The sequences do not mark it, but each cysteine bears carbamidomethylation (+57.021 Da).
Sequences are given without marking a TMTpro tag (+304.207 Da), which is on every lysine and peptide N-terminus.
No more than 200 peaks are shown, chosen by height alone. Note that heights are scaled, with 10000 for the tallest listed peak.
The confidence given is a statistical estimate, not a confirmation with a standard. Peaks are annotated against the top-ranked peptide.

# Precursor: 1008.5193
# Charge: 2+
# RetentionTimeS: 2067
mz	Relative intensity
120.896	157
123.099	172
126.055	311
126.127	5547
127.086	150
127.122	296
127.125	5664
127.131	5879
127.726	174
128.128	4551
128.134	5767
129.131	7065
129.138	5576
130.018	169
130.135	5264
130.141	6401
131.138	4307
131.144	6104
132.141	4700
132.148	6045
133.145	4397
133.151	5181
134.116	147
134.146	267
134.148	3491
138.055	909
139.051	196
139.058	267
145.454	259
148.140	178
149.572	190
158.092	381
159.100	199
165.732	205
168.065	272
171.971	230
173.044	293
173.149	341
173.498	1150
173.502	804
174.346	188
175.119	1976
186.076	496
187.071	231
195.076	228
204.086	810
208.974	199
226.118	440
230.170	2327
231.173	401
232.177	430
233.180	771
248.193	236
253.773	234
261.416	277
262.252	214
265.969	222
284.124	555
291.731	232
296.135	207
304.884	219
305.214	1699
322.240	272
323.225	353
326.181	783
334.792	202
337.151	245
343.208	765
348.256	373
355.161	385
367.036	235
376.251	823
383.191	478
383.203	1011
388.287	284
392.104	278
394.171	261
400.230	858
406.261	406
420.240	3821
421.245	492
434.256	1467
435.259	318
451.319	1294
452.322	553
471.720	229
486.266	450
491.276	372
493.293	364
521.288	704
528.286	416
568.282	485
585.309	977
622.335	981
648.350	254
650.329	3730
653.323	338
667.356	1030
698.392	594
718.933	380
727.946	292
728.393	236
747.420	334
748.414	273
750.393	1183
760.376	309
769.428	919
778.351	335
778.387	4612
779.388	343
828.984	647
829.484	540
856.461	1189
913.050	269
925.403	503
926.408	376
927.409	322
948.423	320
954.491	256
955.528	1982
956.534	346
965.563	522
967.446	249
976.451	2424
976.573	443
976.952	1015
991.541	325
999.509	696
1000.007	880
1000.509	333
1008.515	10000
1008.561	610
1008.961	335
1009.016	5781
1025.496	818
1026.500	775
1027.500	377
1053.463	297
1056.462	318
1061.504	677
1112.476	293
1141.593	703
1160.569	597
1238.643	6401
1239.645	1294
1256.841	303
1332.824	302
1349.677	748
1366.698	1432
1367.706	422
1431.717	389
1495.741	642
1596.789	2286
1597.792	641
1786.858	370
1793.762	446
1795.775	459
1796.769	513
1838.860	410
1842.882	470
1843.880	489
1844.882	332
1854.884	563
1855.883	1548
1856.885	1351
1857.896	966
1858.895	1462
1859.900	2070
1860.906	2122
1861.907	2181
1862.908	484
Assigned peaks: 126.127 tag reporter, 127.122 tag reporter, 127.125 tag reporter, 127.131 tag reporter, 128.128 tag reporter, 128.134 tag reporter, 129.131 tag reporter, 129.138 tag reporter, 130.135 tag reporter, 130.141 tag reporter, 131.138 tag reporter, 131.144 tag reporter, 132.141 tag reporter, 132.148 tag reporter, 133.145 tag reporter, 133.151 tag reporter, 134.146 tag reporter, 134.148 tag reporter, 158.092 y1-NH3, 175.119 y1, 187.071 int. GE, 226.118 int. QP, 284.124 int. PGE, 305.214 whole tag, 326.181 y3-NH3, 337.151 int. EQP-H2O, 343.208 y3, 355.161 int. EQP, 383.191 int. PGEV, 383.203 y4-NH3, 400.230 y4, 420.240 b1, 421.245 b1 13C, 493.293 a2, 521.288 b2, 528.286 y5, 568.282 y6-NH3, 585.309 y6, 622.335 a3, 650.329 b3, 698.392 y7, 750.393 a4, 760.376 b4-H2O, 769.428 y8, 778.387 b4, 779.388 b4 13C, 856.461 y9, 955.528 y10, 956.534 y10 13C, 999.509 parent-H2O++, 1000.007 parent-H2O++ 13C, 1000.509 parent-H2O++ 13C2, 1008.515 parent++, 1009.016 parent++ 13C, 1061.504 b7, 1141.593 y12, 1160.569 b8, 1238.643 y13, 1239.645 y13 13C, 1349.677 y14-NH3, 1366.698 y14, 1367.706 y14 13C, 1431.717 b11, 1495.741 y15, 1596.789 y16, 1597.792 y16 13C
Proposed sequence: DTEQPGEVSALGQGPAR (0.99)
Precursor mass error: -0.2 ppm; Source protein: Voltage-gated inwardly rectifying potassium channel KCNH2 (Kcnh2, O08962); Observed mass: 2015.024 Da; Stretches of unproven order: G6-E7, P15-A16

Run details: The sample was sourced from Rattus norvegicus. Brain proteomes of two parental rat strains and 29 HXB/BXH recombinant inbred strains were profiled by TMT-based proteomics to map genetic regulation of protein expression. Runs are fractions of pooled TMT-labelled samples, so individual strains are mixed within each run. The peptides come from proteins digested with trypsin. For these measurements the instrument was Orbitrap Fusion and fragmentation was done by HCD.